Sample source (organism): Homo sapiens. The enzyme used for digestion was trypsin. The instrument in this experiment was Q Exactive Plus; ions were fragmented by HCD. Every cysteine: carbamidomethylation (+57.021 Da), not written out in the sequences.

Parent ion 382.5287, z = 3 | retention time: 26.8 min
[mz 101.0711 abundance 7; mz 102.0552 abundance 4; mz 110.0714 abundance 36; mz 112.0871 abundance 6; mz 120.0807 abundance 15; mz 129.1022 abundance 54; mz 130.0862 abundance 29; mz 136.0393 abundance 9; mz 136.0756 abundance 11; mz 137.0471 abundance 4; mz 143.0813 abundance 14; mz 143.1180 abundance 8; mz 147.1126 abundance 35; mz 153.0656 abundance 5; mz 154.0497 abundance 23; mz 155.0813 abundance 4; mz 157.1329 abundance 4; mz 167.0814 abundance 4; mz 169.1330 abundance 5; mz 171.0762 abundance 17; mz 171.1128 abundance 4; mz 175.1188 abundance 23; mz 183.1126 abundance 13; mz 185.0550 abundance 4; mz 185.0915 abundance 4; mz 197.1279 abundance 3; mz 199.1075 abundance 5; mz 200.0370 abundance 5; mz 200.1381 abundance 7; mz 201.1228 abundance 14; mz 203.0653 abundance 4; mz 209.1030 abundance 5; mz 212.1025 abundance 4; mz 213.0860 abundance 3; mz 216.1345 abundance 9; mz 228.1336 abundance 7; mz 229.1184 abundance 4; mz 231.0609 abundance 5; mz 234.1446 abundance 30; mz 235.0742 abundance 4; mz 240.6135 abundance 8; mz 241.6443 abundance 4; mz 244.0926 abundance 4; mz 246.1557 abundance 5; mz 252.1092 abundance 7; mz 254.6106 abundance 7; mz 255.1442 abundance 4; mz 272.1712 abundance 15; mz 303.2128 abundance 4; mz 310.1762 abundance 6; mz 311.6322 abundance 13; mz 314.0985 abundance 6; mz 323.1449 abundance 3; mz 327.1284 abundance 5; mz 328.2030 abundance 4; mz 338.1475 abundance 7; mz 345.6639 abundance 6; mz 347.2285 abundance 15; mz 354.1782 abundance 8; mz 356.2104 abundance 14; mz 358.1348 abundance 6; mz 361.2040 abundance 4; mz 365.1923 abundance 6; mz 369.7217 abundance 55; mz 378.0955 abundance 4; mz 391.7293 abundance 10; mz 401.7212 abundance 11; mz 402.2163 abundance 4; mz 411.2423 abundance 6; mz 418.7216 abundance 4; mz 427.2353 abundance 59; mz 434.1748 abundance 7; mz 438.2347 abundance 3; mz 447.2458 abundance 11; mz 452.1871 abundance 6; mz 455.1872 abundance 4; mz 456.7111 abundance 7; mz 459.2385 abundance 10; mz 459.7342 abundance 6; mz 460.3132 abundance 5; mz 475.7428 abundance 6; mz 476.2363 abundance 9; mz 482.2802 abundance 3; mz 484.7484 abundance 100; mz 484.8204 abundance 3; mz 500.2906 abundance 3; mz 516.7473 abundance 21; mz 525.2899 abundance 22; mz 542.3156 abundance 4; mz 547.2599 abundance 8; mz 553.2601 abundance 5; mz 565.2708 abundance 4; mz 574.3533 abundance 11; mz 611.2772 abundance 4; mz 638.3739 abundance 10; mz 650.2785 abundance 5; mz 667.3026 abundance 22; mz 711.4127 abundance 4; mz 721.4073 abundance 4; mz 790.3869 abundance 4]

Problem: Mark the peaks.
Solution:
147.1126,y1
234.1446,y2
347.2285,y3
460.3132,y4
574.3533,y5
711.4127,y6
356.2104,y6 2+
391.7293,y7 2+
235.0742,b2
456.7111,b8 2+
129.1022,y1-H2O
130.0862,y1-NH3
216.1345,y2-H2O
447.2458,y8-H2O 2+
171.0762,b2-CH4SO
323.1449,int(AHN)
338.1475,int(EAH)
365.1923,int(HNI)
452.1871,int(EAHN)
102.0552,Imm-E
110.0714,Imm-H

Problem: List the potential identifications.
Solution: SM[Oxidation]EAHNILSK
Conf.: strong, 90%
Other candidates: none close